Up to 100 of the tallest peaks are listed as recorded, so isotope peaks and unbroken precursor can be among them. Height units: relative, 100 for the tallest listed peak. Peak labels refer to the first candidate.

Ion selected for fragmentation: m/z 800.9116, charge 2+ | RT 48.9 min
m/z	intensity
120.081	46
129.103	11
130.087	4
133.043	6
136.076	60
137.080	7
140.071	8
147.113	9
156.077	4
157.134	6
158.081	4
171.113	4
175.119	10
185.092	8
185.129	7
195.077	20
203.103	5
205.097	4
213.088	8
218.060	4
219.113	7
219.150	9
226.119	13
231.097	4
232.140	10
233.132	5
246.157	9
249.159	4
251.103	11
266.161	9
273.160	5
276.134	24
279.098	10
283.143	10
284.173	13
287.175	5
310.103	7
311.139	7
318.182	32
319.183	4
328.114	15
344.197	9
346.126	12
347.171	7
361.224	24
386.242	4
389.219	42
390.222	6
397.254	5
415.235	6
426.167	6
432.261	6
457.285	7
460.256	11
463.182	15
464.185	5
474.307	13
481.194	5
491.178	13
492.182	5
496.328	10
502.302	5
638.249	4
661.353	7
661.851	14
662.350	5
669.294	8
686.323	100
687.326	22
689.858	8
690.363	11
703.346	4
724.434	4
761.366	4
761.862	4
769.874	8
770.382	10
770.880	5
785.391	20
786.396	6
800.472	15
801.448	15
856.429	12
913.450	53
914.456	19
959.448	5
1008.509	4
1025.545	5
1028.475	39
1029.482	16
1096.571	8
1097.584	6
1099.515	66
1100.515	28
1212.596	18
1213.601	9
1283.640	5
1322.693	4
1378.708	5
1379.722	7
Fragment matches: 686.323 = y6+ | 1099.515 = y11+ | 913.450 = y9+ | 120.081 = imm F | 389.219 = b4+ | 1028.475 = y10+ | 318.182 = b3+ | 1100.515 = y11+ isotope | 361.224 = a4+ | 276.134 = GFA internal | 687.326 = y6+ isotope | 785.391 = y7+ | 914.456 = y9+ isotope | 1212.596 = y12+ | 1029.482 = y10+ isotope | 474.307 = a5+ | 856.429 = y8+ | 232.140 = y2+ | 175.119 = y1+ | 1213.601 = y12+ isotope | 669.294 = y6-NH3+ | 185.129 = AI internal | 219.113 = FA internal | 786.396 = y7+ isotope | 390.222 = b4+ isotope | 157.134 = AI-CO internal | 1283.640 = y13+ | 502.302 = b5+ | 319.183 = b3+ isotope | 205.097 = GF internal | 171.113 = b2+
Top candidate: LGFAIADGAVPNNEGR
Confidence: 99%
Mods: none | Formula: C69H109N21O23 | Monoisotopic mass: 1599.8005 Da | Mass error: +5.1 ppm | Share of listed intensity explained: 54% | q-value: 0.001 | Protein match: Alanine--tRNA ligase (ALA1, A0A2J8DPF8) | Organism: Verticillium dahliae | Observed mass: 1599.809 Da | Specificity: one end was not made by the enzyme | Residues whose order the peaks leave open: L1-G2, P11-E14

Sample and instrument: Origin (species): Verticillium dahliae JR2. Experimental condition: strain: JR2; material: mycelium; medium: simulated xylem medium (liquid); time: 2 days. The enzyme used for digestion was trypsin. Fragmentation: HCD; instrument: Q Exactive HF.